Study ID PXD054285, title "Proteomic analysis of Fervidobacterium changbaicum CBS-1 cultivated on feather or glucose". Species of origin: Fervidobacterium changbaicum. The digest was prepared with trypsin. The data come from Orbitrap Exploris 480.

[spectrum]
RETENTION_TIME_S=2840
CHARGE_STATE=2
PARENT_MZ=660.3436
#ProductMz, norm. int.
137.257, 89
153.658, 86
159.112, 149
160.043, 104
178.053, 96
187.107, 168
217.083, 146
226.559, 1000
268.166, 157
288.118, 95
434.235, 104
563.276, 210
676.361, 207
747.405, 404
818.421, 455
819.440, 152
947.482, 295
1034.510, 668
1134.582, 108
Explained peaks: [(159.112, "a2"), (187.107, "b2"), (217.083, "int. SE"), (268.166, "b3-H2O"), (288.118, "int. SEA"), (434.235, "y4"), (563.276, "y5"), (676.361, "y6"), (747.405, "y7"), (947.482, "y9"), (1034.510, "y10")]
Putative IDs: {"VSVSEAAIEASTR": "99%"}
Mods: none; Precursor error: -0.2 ppm; Bonds covered: 7 of 12; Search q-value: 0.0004; Source protein: Alcohol dehydrogenase 1 (ADH1, P00330); Protein positions: 246-258; Organism: Saccharomyces cerevisiae; Observed mass: 1318.673 Da; Specificity: one end was not made by the enzyme; Order taken from the database: V1-S2, E5-A6, A10-R13